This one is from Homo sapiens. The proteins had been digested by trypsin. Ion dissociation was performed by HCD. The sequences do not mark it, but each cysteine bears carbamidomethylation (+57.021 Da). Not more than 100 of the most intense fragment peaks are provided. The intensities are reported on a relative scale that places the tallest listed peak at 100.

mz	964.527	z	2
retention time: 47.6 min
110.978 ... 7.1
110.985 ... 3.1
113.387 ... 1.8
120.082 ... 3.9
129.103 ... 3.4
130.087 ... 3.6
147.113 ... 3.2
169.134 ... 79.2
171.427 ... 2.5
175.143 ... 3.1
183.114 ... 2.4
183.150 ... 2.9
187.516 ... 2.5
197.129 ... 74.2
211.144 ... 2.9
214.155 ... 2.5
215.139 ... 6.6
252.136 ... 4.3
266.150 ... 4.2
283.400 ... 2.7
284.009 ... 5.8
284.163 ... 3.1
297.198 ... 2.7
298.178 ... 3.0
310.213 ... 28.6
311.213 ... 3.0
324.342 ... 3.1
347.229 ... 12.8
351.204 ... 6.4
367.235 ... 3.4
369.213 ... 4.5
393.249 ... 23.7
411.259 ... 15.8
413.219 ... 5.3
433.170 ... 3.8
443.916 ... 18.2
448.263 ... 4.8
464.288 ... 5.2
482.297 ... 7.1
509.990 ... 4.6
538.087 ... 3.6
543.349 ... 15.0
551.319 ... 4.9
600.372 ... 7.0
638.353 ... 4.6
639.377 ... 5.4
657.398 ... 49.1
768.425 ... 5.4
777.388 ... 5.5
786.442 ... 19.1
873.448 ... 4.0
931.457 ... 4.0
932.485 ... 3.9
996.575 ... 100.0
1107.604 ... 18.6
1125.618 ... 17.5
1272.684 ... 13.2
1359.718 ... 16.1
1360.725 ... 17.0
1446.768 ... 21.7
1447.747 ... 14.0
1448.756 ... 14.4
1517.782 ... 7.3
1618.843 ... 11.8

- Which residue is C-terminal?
  Lysine, written K.

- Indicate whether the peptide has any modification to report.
  Yes. Modification entry: deamidation on Q9.

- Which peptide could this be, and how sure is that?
  PVLTASSFQ[+0.9840]PIEGGPVSLK
Estimated confidence: firm, 99%
Alternative assignments: n/a

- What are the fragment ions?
  147.113 [y1]; 347.229 [y3]; 543.349 [y5]; 600.372 [y6]; 657.398 [y7]; 786.442 [y8]; 996.575 [y10]; 1125.618 [y11]; 1272.684 [y12]; 1359.718 [y13]; 1446.768 [y14]; 1517.782 [y15]; 1618.843 [y16]; 197.129 [b2]; 310.213 [b3]; 411.259 [b4]; 482.297 [b5]; 932.485 [b9]; 129.103 [y1-H2O]; 130.087 [y1-NH3]; 639.377 [y7-H2O]; 768.425 [y8-H2O]; 1107.604 [y11-H2O]; 393.249 [b4-H2O]; 464.288 [b5-H2O]; 551.319 [b6-H2O]; 638.353 [b7-H2O]; 169.134 [a2]; 183.150 [int(PI-CO)]; 211.144 [int(PI)]; 215.139 [int(LT)]; 266.150 [int(PVS-H2O)]; 284.163 [int(PVS)]; 120.082 [immonium F]; 1360.725 [y13 M+1]

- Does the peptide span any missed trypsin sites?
  No.

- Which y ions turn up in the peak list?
  y1, y3, y5, y6, y7, y8, y10, y11, y12, y13, y14, y15 and y16.

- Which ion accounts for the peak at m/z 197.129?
  The annotation at m/z 197.129 is b2, which stands for the first 2 residues (PV), charge 1+.

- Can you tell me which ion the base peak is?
  m/z 996.575 is y10: the last 10 residues (PIEGGPVSLK), charge 1+.